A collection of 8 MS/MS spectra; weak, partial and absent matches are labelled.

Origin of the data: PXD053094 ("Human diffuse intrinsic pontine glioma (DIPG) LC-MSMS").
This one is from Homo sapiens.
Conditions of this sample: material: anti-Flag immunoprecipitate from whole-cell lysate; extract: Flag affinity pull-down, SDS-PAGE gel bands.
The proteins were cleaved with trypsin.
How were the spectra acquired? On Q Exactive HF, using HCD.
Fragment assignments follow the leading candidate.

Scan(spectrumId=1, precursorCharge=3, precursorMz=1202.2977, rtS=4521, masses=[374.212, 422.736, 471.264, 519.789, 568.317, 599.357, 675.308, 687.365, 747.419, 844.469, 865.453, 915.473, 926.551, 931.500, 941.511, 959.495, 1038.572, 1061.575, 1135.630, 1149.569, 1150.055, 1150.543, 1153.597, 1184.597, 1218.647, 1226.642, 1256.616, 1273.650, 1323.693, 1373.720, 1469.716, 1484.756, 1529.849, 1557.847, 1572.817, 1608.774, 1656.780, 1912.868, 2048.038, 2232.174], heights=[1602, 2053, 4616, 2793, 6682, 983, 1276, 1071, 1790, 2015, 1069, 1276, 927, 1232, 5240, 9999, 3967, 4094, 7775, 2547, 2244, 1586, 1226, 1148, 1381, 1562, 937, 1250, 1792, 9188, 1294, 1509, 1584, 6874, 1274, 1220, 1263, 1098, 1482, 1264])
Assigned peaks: 865.453 y8, 1061.575 y10, 1373.720 y13, 687.365 y13++, 1572.817 y15, 2048.038 y19, 1226.642 y23++, 1323.693 y25++, 959.495 b8, 1153.597 b10, 1557.847 b14, 2232.174 b20, 1484.756 y14-NH3, 931.500 a8, 1529.849 a14, 599.357 internal PPPPPL, 675.308 internal PSQYAQ
Candidates:
  RYEPIQATPPPPPLPSQYAQPSQPVTSASLHIH (tentative)
Precursor neutral mass: 3603.871 Da

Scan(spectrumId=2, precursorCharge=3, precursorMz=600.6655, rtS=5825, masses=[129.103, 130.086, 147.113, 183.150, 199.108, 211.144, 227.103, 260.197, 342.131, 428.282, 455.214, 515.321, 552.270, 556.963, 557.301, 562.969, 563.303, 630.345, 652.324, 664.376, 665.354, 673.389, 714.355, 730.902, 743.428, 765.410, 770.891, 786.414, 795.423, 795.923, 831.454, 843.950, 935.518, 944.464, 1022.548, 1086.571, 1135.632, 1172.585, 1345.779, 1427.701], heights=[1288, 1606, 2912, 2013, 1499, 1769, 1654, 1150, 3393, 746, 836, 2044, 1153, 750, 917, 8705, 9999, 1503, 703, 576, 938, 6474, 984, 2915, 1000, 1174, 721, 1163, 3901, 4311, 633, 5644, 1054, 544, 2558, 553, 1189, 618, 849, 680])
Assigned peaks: 147.113 y1, 260.197 y2, 428.282 y4, 515.321 y5, 652.324 y6, 765.410 y7, 935.518 y9, 1022.548 y10, 1135.632 y11, 1345.779 y13, 673.389 y13++, 730.902 y14++, 795.423 y15++, 843.950 y16++, 562.969 y16+++, 211.144 b2, 455.214 b4, 552.270 b5, 665.354 b6, 129.103 y1-H2O, 130.086 y1-NH3, 786.414 y15-H2O++, 183.150 a2, 199.108 internal PE-CO, 227.103 internal PE, 342.131 internal PED, 563.303 y16+++ 13C, 795.923 y15++ 13C
Candidates:
  LPEDPLLSGLLDSPALK, carrying a sodium ion in place of a proton (+21.982 Da) at an undetermined site (good)
Protein's organism: Homo sapiens
Precursor neutral mass: 1798.975 Da

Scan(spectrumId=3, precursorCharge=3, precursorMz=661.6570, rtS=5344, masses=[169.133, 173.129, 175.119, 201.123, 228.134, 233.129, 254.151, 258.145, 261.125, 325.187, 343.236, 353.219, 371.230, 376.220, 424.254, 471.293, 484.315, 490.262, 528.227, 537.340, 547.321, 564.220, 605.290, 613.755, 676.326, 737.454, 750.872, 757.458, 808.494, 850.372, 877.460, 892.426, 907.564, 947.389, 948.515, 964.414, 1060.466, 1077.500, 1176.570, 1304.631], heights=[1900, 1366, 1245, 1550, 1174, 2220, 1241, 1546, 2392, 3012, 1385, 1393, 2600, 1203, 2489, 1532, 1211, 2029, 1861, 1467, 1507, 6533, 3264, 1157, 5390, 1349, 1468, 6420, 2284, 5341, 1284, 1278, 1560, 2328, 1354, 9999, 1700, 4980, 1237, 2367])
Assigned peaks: 175.119 y1, 547.321 y5, 757.458 y7, 892.426 y16++, 1304.631 y12-NH3
Candidates:
  AQDEAFALQDVPLSSVVR with a calcium ion in place of two protons (+37.947 Da); the site is not settled (tentative)
Precursor neutral mass: 1981.949 Da

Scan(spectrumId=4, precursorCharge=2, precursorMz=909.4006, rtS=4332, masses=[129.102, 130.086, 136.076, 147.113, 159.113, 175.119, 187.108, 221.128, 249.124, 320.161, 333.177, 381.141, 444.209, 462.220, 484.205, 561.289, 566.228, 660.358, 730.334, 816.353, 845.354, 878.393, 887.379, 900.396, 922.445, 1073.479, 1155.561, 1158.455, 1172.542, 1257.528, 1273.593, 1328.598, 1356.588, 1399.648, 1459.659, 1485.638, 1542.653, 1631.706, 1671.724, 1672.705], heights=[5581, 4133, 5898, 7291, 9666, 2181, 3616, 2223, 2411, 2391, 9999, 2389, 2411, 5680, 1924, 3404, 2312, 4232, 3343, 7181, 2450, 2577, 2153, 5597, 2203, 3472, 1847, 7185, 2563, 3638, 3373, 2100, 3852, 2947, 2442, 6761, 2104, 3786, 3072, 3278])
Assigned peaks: 147.113 y1, 333.177 y3, 462.220 y4, 561.289 y5, 660.358 y6, 922.445 y8, 1073.479 y9, 1172.542 y10, 1273.593 y11, 1459.659 y13, 730.334 y13++, 1631.706 y15, 816.353 y15++, 187.108 b2, 1158.455 b11, 1257.528 b12, 1356.588 b13, 1485.638 b14, 1542.653 b15, 129.102 y1-H2O, 130.086 y1-NH3, 444.209 y4-H2O, 159.113 a2, 1328.598 a13, 900.396 precursor-H2O++
Candidates:
  SVGDGETVEFDVVEGEK with a sodium ion in place of a proton (+21.982 Da) (unlocalised) (good)
Precursor neutral mass: 1816.787 Da

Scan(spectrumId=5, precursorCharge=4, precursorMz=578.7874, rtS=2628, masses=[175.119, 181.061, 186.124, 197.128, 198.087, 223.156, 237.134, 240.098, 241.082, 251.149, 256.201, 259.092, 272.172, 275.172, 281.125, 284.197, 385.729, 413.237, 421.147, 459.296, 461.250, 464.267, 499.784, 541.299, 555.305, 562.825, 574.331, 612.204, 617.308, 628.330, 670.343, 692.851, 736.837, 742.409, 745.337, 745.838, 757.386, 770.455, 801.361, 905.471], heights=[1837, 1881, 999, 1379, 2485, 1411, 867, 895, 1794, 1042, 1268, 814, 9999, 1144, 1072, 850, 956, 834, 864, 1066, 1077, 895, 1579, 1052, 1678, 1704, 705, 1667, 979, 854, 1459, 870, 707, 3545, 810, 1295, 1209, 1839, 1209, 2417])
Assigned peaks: 459.296 y4, 742.409 y7, 464.267 y9++, 499.784 y10++, 628.330 y12++, 692.851 y13++, 757.386 y14++, 284.197 b2, 413.237 b3, 541.299 b4, 670.343 b5, 555.305 y11-NH3++, 256.201 a2
Candidates:
  [Carbamidomethyl]-ILEQEEEEEQAGKPGEPSKK (fair)
Precursor neutral mass: 2311.120 Da

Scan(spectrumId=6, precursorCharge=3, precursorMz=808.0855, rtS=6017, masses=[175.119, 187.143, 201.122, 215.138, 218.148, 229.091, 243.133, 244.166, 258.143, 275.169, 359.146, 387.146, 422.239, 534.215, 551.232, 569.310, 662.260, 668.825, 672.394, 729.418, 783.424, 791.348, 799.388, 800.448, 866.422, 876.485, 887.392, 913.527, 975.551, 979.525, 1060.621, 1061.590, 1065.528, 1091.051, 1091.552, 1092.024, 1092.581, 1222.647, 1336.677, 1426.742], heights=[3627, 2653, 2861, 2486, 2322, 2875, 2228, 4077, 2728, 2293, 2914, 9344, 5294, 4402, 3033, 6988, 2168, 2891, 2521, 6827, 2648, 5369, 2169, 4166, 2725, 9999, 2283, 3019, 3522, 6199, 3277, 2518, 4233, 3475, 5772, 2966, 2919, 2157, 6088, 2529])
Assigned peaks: 218.148 y2, 672.394 y6, 800.448 y7, 913.527 y8, 1060.621 y9, 1091.051 y19++, 201.122 y2-NH3, 783.424 y7-NH3, 1091.552 y19++ 13C
Candidates:
  GAIDDLQQGELEAFIQNLNLAK and a sodium ion in place of a proton (+21.982 Da), position not fixed by the fragments (tentative)
Precursor neutral mass: 2421.235 Da

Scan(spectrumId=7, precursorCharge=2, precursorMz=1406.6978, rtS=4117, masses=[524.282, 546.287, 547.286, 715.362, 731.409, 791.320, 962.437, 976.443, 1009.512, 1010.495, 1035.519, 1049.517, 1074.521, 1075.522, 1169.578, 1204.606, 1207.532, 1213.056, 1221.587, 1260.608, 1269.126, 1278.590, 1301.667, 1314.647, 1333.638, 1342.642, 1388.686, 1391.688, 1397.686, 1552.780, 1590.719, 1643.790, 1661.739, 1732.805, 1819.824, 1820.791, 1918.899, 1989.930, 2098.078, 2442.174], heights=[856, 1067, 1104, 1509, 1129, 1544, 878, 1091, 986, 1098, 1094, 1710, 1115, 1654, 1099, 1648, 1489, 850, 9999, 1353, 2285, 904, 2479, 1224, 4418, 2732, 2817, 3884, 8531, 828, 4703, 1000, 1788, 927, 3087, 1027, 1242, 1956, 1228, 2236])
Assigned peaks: -
Candidates: not identified
Precursor neutral mass: 2811.381 Da

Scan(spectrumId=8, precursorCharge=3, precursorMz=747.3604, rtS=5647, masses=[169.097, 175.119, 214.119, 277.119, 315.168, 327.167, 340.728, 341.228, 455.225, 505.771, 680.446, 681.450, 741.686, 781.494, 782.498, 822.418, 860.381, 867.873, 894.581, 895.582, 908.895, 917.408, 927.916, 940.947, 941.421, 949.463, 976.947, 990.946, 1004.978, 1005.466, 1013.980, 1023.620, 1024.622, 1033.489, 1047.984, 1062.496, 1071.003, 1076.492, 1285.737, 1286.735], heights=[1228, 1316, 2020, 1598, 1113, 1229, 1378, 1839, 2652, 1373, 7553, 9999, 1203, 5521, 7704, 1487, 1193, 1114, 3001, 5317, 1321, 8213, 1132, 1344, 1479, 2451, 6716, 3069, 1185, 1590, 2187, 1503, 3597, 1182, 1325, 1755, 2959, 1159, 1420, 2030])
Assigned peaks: -
Candidates: no confident match
Precursor neutral mass: 2239.059 Da